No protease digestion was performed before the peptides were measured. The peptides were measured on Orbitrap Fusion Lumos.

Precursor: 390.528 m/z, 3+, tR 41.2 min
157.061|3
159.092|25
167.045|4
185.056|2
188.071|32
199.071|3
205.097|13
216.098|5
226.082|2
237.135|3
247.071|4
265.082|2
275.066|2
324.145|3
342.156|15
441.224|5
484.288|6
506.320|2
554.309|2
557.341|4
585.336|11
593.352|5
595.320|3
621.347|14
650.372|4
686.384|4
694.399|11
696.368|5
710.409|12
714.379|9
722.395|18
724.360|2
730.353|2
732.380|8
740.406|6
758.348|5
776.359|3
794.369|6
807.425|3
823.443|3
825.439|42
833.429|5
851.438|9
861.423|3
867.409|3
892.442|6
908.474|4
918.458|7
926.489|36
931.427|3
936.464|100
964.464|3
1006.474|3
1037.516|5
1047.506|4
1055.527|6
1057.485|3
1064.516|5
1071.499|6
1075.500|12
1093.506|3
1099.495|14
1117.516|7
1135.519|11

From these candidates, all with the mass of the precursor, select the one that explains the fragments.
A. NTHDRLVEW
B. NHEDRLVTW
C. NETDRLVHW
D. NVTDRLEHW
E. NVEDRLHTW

Which one? C, NETDRLVHW. The b and y ions that match come to 3 for A, 3 for B, 8 for C, 3 for D and 2 for E.

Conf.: 99%
Ion assignments:
  825.439 y6
  926.489 y7
  159.092 immonium W
  342.156 y2
  205.097 y1
  710.409 y5
  1055.527 y8
  484.288 internal DRLV
  441.224 y3
  216.098 a2
  1037.516 y8-H2O
  908.474 y7-H2O
  807.425 y6-H2O
  324.145 y2-H2O
  506.320 internal RLVH
  226.082 b2-H2O
  554.309 y4